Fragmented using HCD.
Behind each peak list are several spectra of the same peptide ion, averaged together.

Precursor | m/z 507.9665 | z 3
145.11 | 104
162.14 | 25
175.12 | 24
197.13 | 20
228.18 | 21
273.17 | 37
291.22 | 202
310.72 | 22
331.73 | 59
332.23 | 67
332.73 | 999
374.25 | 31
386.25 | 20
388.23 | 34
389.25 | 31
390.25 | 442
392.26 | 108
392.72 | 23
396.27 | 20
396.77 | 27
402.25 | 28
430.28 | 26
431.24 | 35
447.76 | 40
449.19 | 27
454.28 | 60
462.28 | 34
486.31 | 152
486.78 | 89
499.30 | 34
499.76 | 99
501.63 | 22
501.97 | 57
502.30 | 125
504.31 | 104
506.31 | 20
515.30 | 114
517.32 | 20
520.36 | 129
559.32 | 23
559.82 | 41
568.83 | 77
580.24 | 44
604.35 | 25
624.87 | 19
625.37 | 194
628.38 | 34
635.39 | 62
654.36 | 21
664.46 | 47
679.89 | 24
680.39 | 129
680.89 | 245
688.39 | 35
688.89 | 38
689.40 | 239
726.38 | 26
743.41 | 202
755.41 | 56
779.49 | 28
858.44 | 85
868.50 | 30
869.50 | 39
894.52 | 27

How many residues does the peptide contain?
Its length is 9 residues.

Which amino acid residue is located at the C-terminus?
Lysine (K).

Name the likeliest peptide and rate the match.
1. (itraq4)-QLEIDDK(itraq4)TK(itraq4) (confidence 99%)

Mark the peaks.
m/z 291.22: y(1) +K(itraq4)
m/z 392.26: y(2) +T
m/z 664.46: y(3) +K(itraq4)
m/z 332.73: y(3)^2+
m/z 779.49: y(4) +D
m/z 390.25: y(4)^2+
m/z 894.52: y(5) +D
m/z 447.76: y(5)^2+
m/z 504.31: y(6)^2+ +I
m/z 568.83: y(7)^2+ +E
m/z 625.37: y(8)^2+ +L
m/z 273.17: b(1) +(itraq4)-Q
m/z 386.25: b(2) +L
m/z 515.30: b(3) +E
m/z 628.38: b(4) +I
m/z 743.41: b(5) +D
m/z 858.44: b(6) +D
m/z 374.25: y(2)-H2O
m/z 559.82: y(7)-H2O^2+
m/z 726.38: b(5)-NH3
m/z 501.97: precursor-H2O^3+
m/z 502.30: precursor-NH3^3+
m/z 388.23: internal DK(itraq4)
m/z 145.11: intact tag

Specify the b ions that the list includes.
b1, b2, b3, b4, b5 and b6.